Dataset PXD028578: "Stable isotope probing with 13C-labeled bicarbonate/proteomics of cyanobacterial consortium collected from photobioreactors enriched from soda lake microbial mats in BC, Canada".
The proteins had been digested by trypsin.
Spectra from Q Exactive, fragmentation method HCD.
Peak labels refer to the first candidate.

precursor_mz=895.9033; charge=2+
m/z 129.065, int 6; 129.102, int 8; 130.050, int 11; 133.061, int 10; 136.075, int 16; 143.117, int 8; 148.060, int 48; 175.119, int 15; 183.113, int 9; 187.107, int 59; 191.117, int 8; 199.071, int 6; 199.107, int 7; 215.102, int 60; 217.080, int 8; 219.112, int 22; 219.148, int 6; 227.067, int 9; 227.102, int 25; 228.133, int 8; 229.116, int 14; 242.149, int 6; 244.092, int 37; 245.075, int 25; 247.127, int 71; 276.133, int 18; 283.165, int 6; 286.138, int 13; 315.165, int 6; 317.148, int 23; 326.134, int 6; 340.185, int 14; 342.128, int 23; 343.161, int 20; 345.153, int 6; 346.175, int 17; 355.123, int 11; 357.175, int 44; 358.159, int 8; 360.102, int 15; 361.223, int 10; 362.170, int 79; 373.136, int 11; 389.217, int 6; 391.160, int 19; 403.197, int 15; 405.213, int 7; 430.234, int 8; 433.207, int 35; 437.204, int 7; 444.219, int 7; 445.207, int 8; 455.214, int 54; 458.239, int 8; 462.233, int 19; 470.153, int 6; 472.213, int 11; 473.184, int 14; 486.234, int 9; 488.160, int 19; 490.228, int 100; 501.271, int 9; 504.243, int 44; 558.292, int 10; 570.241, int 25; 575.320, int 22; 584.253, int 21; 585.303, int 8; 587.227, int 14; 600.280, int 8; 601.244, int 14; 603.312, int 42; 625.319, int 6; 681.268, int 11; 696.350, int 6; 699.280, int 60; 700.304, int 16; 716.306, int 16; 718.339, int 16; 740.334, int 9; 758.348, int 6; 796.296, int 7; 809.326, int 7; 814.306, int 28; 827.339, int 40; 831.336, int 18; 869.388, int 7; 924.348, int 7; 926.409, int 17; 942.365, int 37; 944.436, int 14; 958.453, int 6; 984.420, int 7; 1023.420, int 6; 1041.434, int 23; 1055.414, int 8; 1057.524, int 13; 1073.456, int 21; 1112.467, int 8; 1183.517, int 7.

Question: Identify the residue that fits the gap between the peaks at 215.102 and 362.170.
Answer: Observed 147.068, residue mass 147.068, matched to phenylalanine (F).

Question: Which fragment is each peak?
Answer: y1-H2O+ 130.050, y1+ 148.060, a2+ 187.107, b2+ 215.102, y2-H2O+ 229.116, int. AGI 242.149, y2+ 247.127, int. FAG 276.133, int. GID 286.138, int. PEL 340.185, int. DPE 342.128, int. DQV 343.161, int. EDQ-H2O 355.123, y3-H2O+ 357.175, y3-NH3+ 358.159, int. DED 360.102, b3+ 362.170, int. EDQ 373.136, int. FAGI 389.217, a4+ 405.213, b4+ 433.207, int. IDPE 455.214, a5+ 462.233, b5-H2O+ 472.213, y4-NH3+ 473.184, int. DEDQ 488.160, b5+ 490.228, a6+ 575.320, int. PELDE 584.253, b6-H2O+ 585.303, y5-H2O+ 601.244, b6+ 603.312, int. PELDED 699.280, b7+ 718.339, b9+ 944.436, b10+ 1057.524, y9+ 1073.456

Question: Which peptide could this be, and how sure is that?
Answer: DVFAGIDPELDEDQVE - 0.99